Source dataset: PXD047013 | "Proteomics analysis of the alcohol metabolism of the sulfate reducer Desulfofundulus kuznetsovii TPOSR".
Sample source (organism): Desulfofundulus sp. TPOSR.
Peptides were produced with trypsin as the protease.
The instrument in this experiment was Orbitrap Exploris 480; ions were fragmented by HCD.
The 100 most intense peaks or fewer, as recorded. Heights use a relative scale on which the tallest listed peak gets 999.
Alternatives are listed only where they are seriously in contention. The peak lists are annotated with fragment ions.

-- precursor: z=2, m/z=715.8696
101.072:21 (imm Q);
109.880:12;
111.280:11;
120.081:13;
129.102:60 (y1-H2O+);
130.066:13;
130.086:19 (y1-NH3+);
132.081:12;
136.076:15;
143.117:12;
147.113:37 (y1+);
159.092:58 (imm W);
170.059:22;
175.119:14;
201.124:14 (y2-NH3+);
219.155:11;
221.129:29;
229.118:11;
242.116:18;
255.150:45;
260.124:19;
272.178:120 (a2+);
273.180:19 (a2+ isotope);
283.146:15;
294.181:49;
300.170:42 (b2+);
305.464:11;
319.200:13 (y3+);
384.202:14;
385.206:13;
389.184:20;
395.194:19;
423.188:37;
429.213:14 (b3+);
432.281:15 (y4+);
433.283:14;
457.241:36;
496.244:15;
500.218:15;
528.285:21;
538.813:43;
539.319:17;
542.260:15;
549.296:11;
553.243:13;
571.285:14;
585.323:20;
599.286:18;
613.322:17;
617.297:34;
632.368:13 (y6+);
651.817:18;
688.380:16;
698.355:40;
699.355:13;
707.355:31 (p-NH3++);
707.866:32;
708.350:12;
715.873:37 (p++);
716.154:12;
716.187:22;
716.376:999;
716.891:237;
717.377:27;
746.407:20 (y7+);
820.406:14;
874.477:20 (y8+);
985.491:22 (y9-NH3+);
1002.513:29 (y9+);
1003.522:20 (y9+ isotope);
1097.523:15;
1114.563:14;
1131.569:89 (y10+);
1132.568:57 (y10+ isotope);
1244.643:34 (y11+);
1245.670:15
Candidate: WLEQQNAELTAK - confident
Modified residues: none; Elemental formula: C63H99N17O21; Monoisotopic mass: 1429.7201 Da; Error: +3.1 ppm; Matched intensity: 27%; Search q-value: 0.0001; Source protein: Transposase (SAMN02745219_01524, A0A1M6FRJ3)